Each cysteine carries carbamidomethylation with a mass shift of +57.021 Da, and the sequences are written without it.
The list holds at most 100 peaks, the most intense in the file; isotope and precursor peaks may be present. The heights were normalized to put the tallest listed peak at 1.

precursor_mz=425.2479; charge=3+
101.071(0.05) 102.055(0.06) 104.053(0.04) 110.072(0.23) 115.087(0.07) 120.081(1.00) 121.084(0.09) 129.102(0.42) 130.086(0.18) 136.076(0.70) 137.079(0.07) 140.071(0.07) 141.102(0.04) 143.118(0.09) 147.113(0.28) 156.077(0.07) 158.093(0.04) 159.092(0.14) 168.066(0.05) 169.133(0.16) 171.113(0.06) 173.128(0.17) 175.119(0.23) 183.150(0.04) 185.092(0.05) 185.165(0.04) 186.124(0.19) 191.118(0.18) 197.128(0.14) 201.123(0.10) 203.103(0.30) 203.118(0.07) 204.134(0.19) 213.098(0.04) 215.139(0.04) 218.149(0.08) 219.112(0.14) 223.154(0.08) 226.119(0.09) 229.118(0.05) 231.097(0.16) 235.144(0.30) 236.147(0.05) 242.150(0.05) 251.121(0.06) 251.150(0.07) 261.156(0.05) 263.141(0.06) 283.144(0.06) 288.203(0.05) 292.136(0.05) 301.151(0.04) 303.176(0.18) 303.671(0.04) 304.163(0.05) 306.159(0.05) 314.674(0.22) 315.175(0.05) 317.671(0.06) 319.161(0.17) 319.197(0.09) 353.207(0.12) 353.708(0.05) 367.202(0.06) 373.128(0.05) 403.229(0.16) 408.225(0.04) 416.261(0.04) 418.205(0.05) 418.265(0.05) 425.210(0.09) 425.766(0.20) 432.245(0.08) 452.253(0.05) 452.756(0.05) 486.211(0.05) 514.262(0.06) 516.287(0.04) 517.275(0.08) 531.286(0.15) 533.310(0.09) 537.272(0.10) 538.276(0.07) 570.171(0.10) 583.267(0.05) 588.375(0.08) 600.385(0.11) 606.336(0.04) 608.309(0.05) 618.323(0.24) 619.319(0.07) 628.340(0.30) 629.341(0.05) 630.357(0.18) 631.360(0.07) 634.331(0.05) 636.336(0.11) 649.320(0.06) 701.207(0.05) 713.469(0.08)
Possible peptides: {"KVFASLPQVER": "99%"}
Mods: none | Chemical formula: C58H96N16O16 | Calculated monoisotopic mass: 1272.7190 Da | Precursor error: +2.2 ppm | Share of listed intensity explained: 24% | Protein match: WD repeat-containing protein 1 (WDR1, O75083) | Neutral mass: 1272.722 Da | Residues the ladder does not order: K1-S5
What each peak is:
| m/z | ion |
|---|---|
| 101.071 | imm. Q |
| 102.055 | imm. E |
| 120.081 | imm. F |
| 121.084 | imm. F iso1 |
| 158.093 | y1-NH3 |
| 175.119 | y1 |
| 304.163 | y2 |
| 306.159 | y5-NH3 2+ |
| 314.674 | y5 2+ |
| 315.175 | y5 2+ iso1 |
| 403.229 | y3 |
| 514.262 | y4-NH3 |
| 516.287 | b5-NH3 |
| 531.286 | y4 |
| 533.310 | b5 |
| 628.340 | y5 |
| 629.341 | y5 iso1 |

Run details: Species sampled: Homo sapiens. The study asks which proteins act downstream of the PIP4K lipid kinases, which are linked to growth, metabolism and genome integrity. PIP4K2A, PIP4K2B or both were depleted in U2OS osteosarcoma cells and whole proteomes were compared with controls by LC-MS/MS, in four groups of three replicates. Proteins were proteolysed with trypsin. The measurements were made on Q Exactive.